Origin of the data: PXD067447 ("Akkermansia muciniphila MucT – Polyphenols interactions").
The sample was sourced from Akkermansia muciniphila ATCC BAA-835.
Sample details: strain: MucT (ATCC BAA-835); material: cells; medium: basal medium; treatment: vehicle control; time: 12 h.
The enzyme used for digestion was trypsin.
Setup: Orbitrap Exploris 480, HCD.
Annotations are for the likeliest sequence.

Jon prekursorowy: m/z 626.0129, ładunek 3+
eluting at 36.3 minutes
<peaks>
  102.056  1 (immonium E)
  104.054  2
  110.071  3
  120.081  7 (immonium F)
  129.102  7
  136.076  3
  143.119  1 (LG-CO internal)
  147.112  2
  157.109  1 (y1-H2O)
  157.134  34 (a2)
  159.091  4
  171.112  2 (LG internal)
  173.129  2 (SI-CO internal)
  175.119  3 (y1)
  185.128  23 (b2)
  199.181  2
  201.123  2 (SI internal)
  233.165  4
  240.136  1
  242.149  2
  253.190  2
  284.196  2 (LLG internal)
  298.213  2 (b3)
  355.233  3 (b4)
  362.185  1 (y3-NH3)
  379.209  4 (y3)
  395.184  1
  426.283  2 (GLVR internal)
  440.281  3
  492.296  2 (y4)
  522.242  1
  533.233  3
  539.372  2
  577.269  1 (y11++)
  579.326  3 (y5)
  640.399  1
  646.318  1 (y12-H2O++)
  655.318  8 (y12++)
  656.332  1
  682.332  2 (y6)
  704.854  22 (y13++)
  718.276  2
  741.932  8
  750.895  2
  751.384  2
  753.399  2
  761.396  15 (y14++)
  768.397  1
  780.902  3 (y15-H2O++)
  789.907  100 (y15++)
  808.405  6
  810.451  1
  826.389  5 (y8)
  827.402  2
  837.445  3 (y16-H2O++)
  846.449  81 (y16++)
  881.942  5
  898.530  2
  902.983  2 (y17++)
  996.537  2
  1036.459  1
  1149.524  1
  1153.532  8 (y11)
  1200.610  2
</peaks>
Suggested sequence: ALLGLVRPTEGSCSIFGR [very high, 99%]
Mods: none
Monoisotopic mass: 1875.0037 Da
Matched intensity: 81%
Order not fixed by the main ion series: P8-E10, G11-S12, F16-G17